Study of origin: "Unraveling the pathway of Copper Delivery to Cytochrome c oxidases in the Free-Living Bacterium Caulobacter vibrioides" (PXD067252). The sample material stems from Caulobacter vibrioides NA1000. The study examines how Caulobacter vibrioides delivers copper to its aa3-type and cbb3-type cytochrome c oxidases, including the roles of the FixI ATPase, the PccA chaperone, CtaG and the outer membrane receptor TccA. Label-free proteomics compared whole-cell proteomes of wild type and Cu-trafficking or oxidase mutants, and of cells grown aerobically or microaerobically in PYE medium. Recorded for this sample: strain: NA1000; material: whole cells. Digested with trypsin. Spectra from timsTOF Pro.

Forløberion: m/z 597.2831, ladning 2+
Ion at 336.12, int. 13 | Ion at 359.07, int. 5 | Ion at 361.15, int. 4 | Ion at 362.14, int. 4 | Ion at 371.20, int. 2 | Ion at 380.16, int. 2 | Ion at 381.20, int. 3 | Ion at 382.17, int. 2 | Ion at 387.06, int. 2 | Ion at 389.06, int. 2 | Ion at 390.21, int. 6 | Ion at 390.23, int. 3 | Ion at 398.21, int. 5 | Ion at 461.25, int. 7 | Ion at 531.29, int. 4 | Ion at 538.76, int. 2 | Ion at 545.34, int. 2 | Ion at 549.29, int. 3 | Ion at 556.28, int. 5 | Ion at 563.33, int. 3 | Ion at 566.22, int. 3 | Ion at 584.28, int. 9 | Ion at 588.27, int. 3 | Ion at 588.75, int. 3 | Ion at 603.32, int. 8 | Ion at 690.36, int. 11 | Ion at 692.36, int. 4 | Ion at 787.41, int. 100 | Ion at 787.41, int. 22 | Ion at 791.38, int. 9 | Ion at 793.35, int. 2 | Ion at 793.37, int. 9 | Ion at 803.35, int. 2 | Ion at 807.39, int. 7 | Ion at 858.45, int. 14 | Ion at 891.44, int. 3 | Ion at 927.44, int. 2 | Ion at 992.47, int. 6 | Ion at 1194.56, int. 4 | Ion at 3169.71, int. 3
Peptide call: GDYAPSAAAWGK
P(correct): 0.99
Modified residues: none
Molecular formula: C54H76N14O17
Theoretical neutral mass: 1192.5513 Da
Precursor error: +0.3 ppm
Explained intensity: 58%
Cleavages seen: 6 of 11
From protein: Probable lipid II flippase MurJ (mviN, A0A0H3C4E4)
Taxon: Caulobacter vibrioides
Peaks accounted for:
787.41 → y8
858.45 → y9
336.12 → b3
690.36 → y7
584.28 → int(PSAAAW)
603.32 → y6
461.25 → y4
390.21 → y3
398.21 → int(PSAAA)
588.27 → precursor-H2O++